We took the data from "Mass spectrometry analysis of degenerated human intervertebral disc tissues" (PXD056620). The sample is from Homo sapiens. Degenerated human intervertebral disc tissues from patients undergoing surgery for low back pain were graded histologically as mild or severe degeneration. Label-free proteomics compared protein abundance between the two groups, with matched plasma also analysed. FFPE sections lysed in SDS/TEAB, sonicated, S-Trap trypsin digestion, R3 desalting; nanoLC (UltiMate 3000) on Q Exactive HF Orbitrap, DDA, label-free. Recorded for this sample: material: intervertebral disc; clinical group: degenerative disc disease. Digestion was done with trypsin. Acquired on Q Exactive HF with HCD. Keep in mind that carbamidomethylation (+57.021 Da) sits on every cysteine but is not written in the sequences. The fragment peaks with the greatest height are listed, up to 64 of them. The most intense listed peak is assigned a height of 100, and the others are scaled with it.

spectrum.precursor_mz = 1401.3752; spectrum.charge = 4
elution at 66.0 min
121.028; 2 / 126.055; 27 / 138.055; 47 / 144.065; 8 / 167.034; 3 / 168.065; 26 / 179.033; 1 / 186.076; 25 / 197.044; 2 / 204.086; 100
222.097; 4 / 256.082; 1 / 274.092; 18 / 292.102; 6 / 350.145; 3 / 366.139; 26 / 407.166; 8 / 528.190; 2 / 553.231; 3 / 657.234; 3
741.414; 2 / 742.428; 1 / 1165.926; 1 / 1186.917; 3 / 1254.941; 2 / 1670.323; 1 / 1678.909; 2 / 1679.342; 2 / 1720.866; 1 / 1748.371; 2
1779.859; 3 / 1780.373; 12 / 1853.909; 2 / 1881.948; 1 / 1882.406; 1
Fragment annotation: nothing assigned
Best hit: not identified